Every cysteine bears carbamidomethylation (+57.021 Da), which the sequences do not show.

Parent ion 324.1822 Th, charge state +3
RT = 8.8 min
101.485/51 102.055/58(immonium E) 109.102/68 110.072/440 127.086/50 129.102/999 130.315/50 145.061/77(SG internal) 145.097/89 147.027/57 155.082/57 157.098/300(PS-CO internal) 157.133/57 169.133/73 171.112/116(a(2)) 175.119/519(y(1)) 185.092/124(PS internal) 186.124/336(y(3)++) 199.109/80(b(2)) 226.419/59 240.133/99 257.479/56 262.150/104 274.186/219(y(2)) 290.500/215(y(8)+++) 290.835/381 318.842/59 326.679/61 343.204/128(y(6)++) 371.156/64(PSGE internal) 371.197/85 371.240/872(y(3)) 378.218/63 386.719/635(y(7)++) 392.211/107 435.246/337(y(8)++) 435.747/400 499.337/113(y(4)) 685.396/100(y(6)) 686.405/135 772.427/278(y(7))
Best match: TPSGEKPVR (99%)
Chemical formula: C41H71N13O14 | Calculated mass: 969.5243 Da | Mass error: +0.4 ppm | Protein: Malate dehydrogenase, cytoplasmic (Os10g0478200, Q7XDC8) | Position in protein: 203-211 | Measured neutral mass: 969.525 Da | Residues the ladder does not order: G4-E5

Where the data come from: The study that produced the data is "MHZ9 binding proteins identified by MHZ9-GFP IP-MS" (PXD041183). Material from Oryza sativa was analysed. The study identifies proteins that bind the rice protein MHZ9 by immunoprecipitation and mass spectrometry. Ethylene-treated etiolated seedlings expressing GFP-MHZ9 were to be compared with wild-type seedlings as negative control. The sample: material: etiolated seedlings; treatment: ethylene; dose: 10 μL/L; time: 8 h ethylene, 2-day-old seedlings; extract: GFP-Trap immunoprecipitation. Protease used: trypsin. Source instrument: Q Exactive.